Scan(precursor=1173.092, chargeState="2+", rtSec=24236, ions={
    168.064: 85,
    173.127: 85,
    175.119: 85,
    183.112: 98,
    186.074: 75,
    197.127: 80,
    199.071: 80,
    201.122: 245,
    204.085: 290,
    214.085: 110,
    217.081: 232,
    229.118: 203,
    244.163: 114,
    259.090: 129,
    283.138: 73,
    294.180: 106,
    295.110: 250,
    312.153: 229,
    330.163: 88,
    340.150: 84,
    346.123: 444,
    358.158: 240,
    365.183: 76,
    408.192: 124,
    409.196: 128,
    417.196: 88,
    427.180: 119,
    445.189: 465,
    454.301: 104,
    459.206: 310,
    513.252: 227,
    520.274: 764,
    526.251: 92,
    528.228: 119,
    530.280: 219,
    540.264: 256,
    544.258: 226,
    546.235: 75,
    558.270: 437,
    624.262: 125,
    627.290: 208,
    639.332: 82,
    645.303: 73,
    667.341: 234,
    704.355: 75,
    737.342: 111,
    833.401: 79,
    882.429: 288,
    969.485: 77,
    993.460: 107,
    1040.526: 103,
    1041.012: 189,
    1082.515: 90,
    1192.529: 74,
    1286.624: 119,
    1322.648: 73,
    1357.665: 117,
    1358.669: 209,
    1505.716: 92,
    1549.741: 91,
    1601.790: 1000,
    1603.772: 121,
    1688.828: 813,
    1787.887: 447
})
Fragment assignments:
173.127 → a2
183.112 → b2-H2O
199.071 → int. SE-H2O
201.122 → b2
217.081 → int. SE
229.118 → int. EV
259.090 → int. EE
294.180 → y2
312.153 → b3-H2O
330.163 → b3
340.150 → int. EEV-H2O
346.123 → int. SEE
358.158 → int. EEV
445.189 → int. SEEV
459.206 → b4
520.274 → y4
530.280 → a5
540.264 → b5-H2O
558.270 → b5
639.332 → b6-H2O
667.341 → y5
882.429 → y7
993.460 → y8-NH3
1286.624 → y10
1357.665 → y11
1601.790 → y13
1688.828 → y14
1787.887 → y15
Proposed sequence: LSEEVVSPFAIYQSQFPEFK
Certainty: 0.99
Mods: none
Elemental formula: C111H161N23O33
Intensity explained: 65%
Bond coverage: 12 of 19
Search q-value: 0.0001
Source protein: BAR domain-containing protein (TRIADDRAFT_31132, B3S8L5)
Observed mass: 2344.169 Da

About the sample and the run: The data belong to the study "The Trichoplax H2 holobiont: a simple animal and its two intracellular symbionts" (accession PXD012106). Organism(s): Trichoplax sp. H2. The sample: material: whole animals. Enzymatic digestion was performed using trypsin. Setup: Q Exactive, HCD.